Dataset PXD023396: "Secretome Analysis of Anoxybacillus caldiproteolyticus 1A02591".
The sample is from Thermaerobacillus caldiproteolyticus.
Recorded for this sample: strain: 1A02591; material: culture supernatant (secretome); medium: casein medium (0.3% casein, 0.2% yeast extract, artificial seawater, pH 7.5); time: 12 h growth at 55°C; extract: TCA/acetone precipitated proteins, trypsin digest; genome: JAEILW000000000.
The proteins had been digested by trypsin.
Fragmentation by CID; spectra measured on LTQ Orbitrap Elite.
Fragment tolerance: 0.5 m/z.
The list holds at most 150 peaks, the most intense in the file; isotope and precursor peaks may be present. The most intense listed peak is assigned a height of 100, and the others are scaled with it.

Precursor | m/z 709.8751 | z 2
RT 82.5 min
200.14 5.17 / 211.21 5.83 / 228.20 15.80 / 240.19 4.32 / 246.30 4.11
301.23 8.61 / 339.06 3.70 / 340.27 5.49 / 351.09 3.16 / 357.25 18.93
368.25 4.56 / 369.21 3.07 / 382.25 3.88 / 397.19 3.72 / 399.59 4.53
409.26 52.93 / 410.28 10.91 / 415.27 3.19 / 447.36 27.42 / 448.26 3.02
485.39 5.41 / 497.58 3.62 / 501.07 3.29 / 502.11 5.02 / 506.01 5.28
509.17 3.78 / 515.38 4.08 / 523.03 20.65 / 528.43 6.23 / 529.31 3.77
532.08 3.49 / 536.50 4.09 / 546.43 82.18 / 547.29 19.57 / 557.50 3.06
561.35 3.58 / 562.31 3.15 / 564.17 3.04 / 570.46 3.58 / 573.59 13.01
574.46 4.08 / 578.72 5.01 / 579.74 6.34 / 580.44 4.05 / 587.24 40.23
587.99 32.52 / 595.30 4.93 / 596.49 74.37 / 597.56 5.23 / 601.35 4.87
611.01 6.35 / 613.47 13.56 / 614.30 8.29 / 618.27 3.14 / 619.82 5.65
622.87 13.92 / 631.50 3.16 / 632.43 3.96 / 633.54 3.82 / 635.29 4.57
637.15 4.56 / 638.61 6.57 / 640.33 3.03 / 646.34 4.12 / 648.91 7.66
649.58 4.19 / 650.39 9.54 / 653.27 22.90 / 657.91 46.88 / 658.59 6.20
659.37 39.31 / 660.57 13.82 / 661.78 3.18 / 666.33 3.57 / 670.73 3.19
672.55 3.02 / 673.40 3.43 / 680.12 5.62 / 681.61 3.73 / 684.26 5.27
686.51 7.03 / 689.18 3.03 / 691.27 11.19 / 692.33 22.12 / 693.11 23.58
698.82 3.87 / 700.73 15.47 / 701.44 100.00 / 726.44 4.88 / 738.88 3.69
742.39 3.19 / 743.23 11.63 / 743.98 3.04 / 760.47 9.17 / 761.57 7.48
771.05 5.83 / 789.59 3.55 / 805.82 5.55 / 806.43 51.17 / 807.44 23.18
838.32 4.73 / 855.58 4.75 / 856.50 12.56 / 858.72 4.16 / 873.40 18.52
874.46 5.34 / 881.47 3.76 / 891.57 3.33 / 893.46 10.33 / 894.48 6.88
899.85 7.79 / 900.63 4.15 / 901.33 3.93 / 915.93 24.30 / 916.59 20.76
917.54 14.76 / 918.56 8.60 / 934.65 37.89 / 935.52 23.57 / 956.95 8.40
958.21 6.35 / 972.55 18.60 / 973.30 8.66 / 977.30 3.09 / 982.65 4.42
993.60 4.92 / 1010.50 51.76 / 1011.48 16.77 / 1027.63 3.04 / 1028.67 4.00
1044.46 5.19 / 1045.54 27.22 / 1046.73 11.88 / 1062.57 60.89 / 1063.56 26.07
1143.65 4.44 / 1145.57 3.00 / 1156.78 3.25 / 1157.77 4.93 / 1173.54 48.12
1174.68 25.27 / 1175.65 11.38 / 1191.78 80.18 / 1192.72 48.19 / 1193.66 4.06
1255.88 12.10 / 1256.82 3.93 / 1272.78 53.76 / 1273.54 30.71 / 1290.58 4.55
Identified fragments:
m/z 246.30: y2
m/z 409.26: y3
m/z 546.43: y4
m/z 659.37: y5
m/z 806.43: y6
m/z 934.65: y7
m/z 1062.57: y8
m/z 1191.78: y9
m/z 596.49: y9++
m/z 357.25: b3
m/z 760.47: b6
m/z 873.40: b7
m/z 1010.50: b8
m/z 1173.54: b9
m/z 1272.78: b10
m/z 1045.54: y8-NH3
m/z 211.21: b2-NH3
m/z 595.30: b5-H2O
m/z 742.39: b6-H2O
m/z 856.50: b7-NH3
m/z 200.14: a2
m/z 228.20: b2 or y2-H2O
m/z 587.24: b9++ or y9-H2O++
m/z 700.73: p-H2O++
m/z 410.28: y3 isotope
m/z 547.29: y4 isotope
m/z 660.57: y5 isotope
m/z 807.44: y6 isotope
m/z 874.46: b7 isotope
m/z 935.52: y7 isotope
m/z 1011.48: b8 isotope
m/z 1046.73: y8-NH3 isotope
m/z 1063.56: y8 isotope
m/z 1174.68: b9 isotope
m/z 1192.72: y9 isotope
Sequence: NIEQQFLHYVK, 99%
Elemental formula: C66H99N17O18
Calculated monoisotopic mass: 1417.7354 Da
Mass error: +0.2 ppm
Intensity explained: 52%
Backbone bonds with an ion: 9 of 10
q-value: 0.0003
Protein match: Metal-dependent carboxypeptidase (HNR31_002281, A0A7V9Z7J1)
Position in protein: 4-14
Neutral mass: 1417.736 Da
Order not fixed by the main ion series: N1-I2